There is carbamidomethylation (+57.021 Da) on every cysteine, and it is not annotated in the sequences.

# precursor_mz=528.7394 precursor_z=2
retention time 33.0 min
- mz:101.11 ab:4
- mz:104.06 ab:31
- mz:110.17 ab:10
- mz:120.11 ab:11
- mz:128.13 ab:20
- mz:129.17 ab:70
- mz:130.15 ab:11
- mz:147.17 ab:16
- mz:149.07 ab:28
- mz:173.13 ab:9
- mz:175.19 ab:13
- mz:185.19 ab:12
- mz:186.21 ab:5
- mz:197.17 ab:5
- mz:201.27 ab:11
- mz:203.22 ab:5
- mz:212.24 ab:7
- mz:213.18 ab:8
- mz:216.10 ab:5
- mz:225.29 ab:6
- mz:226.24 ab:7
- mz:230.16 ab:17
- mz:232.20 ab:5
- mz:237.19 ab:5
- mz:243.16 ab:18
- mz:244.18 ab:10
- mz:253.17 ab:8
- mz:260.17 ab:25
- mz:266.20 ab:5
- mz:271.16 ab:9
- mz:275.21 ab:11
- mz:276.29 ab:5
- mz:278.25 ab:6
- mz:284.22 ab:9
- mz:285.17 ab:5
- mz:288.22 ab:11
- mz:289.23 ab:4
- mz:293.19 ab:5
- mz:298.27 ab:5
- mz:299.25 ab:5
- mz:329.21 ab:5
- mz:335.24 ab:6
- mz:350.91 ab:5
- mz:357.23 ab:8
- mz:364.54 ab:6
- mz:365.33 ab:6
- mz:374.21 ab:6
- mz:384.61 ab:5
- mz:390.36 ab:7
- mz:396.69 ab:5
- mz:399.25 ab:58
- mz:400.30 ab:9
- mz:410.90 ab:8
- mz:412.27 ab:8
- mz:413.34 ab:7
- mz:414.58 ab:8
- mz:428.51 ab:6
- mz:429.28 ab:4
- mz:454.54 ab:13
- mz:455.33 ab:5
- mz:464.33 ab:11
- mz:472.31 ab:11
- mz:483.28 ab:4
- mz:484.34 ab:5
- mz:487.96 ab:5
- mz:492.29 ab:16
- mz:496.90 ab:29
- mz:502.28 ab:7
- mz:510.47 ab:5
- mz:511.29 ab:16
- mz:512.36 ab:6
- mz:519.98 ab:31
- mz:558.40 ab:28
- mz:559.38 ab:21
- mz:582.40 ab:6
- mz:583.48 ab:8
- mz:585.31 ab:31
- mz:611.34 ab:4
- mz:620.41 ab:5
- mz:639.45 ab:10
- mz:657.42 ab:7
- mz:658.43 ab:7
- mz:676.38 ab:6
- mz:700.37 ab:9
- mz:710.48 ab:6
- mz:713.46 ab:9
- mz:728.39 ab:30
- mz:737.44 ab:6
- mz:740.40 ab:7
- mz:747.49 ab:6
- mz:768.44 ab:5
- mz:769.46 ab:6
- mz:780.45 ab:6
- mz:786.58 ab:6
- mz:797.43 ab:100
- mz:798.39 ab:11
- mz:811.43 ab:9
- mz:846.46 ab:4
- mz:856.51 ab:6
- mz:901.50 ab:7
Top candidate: MQPDLHCR (very high)
Modified residues: only the fixed ones
Elemental formula: C42H69N15O13S2
Theoretical neutral mass: 1055.4641 Da
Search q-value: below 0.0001
Stretches of unproven order: M1-Q2, L5-H6
Explained peaks: {"110.17": "H immonium", "175.19": "y1", "232.20": "a2", "243.16": "b2-17", "260.17": "b2", "329.21": "a3", "335.24": "y2", "357.23": "b3", "399.25": "y6^2", "472.31": "y3 or b4", "519.98": "parent-18^2", "585.31": "y4", "700.37": "y5", "797.43": "y6", "798.39": "y6 iso1"}

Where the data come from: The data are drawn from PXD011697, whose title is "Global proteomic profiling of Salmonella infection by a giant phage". Species: Salmonella phage SPN3US. Conditions of this sample: material: cells; medium: M9CA medium with glucose. Enzyme: trypsin. The data come from Orbitrap Fusion Lumos. Fragment tolerance: 0.5 m/z.